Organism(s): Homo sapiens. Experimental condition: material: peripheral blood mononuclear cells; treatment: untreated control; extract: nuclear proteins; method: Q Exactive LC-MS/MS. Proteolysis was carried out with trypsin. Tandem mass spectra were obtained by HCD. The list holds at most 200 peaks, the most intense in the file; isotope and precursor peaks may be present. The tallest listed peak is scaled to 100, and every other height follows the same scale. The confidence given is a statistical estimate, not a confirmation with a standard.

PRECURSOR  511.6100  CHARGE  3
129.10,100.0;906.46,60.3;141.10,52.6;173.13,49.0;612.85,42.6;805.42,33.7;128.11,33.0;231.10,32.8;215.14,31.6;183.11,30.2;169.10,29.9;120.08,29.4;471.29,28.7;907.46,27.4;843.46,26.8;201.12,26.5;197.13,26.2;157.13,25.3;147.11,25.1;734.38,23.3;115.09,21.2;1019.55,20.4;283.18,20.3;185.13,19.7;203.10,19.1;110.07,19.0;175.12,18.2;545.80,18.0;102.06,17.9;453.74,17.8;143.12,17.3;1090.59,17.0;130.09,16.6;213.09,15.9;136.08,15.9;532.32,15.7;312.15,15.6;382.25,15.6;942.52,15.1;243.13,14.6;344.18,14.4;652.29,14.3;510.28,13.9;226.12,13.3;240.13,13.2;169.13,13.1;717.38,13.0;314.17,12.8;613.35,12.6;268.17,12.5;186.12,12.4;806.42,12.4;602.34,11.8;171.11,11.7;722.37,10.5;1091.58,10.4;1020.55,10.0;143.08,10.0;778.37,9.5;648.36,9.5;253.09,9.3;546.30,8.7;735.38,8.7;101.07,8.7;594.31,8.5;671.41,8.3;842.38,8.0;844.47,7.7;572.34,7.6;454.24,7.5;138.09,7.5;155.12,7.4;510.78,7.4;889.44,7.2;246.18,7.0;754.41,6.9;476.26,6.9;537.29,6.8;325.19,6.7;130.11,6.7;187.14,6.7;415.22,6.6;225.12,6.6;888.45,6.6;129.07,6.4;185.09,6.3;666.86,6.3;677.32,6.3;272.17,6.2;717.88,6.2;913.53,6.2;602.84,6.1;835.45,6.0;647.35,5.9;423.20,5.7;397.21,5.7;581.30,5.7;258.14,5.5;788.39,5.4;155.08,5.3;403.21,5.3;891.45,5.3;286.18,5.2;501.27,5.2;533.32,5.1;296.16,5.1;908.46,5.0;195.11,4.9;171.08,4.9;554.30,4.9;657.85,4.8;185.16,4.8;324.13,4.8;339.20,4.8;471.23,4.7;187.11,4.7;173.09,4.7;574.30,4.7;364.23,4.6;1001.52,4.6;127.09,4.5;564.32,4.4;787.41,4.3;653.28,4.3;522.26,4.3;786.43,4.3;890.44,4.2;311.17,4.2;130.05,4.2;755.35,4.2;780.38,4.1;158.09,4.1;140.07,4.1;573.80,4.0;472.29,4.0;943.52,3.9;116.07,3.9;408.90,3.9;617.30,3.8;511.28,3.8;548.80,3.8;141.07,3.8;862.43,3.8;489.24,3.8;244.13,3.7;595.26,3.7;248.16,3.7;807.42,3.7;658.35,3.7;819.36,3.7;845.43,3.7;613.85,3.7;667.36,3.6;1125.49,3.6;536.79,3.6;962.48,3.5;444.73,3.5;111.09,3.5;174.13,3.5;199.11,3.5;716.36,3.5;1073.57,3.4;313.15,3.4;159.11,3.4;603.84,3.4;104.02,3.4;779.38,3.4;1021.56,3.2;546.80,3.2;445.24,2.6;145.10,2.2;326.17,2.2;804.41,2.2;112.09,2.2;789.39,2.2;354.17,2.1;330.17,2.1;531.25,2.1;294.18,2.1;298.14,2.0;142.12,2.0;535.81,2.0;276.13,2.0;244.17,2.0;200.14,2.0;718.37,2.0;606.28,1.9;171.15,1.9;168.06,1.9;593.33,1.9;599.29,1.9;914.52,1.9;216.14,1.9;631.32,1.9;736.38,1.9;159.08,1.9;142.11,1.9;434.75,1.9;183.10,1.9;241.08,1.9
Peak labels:
147.11	y1
248.16	y2
532.32	y4
647.35	y5
734.38	y6
805.42	y7
403.21	y7(2+)
906.46	y8
453.74	y8(2+)
1019.55	y9
1090.59	y10
545.80	y10(2+)
602.34	y11(2+)
666.86	y12(2+)
717.38	y13(2+)
201.12	b2
330.17	b3
1001.52	b10
129.10	y1-H2O
130.09	y1-NH3
116.07	y2-NH3(2+)
787.41	y7-H2O
788.39	y7-NH3
888.45	y8-H2O
889.44	y8-NH3
444.73	y8-H2O(2+)
501.27	y9-H2O(2+)
536.79	y10-H2O(2+)
593.33	y11-H2O(2+)
657.85	y12-H2O(2+)
183.11	b2-H2O
312.15	b3-H2O
173.13	a2
268.17	internal-ALT-H2O
286.18	internal-ALT
296.16	internal-ELA-H2O
314.17	internal-ELA
326.17	internal-TEL-H2O
344.18	internal-TEL
415.22	internal-TELA
101.07	Imm-Q
102.06	Imm-E
112.09	Imm-R-NH3
130.11	y1-H2O iso1
174.13	a2 iso1
313.15	b3-H2O iso1
445.24	y8-H2O(2+) iso1
454.24	y8(2+) iso1
533.32	y4 iso1
546.30	y10(2+) iso1
546.80	y10(2+) iso2
602.84	y11(2+) iso1
658.35	y12-H2O(2+) iso1
667.36	y12(2+) iso1
717.88	y13(2+) iso1
735.38	y6 iso1
736.38	y6 iso2
789.39	y7-NH3 iso1
806.42	y7 iso1
907.46	y8 iso1
1020.55	y9 iso1
1021.56	y9 iso2
Suggested sequence: VTELALTASDRQTK (fairly confident)
Modifications: none
Elemental formula: C64H113N19O24
Calculated monoisotopic mass: 1531.8206 Da
Precursor mass error: -8.1 ppm
Cleavages seen: 12 of 13
Protein: DNA-dependent protein kinase catalytic subunit (PRKDC, P78527)
Neutral mass: 1531.808 Da
Residues the ladder does not order: R11-Q12